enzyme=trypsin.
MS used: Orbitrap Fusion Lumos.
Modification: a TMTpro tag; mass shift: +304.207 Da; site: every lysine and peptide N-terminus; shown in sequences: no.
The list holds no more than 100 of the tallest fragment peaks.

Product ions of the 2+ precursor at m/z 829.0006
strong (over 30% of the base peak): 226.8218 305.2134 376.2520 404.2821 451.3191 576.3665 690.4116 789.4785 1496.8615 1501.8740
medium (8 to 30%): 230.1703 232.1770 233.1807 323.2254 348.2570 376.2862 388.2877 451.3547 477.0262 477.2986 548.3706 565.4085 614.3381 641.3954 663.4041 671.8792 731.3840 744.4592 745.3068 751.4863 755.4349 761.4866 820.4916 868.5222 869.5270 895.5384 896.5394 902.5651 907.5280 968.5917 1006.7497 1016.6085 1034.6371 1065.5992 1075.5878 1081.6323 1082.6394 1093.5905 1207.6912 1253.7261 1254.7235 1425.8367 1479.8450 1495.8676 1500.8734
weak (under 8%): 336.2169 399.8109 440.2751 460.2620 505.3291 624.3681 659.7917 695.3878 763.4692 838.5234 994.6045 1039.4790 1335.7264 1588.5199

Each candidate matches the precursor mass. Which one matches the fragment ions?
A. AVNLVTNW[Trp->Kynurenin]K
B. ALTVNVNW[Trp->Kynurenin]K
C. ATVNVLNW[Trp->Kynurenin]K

Answer: C, ATVNVLNW[Trp->Kynurenin]K.

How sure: strong
Fragment matches:
m/z 305.2134: tag ion
m/z 348.2570: a1
m/z 376.2520: b1
m/z 451.3191: y1
m/z 477.2986: b2
m/z 548.3706: a3
m/z 576.3665: b3
m/z 624.3681: y2-17
m/z 641.3954: y2
m/z 690.4116: b4
m/z 755.4349: y3
m/z 761.4866: a5
m/z 789.4785: b5
m/z 820.4916: prec-17^2+
m/z 868.5222: y4
m/z 902.5651: b6
m/z 1016.6085: b7
m/z 1081.6323: y6
m/z 1082.6394: y6 iso1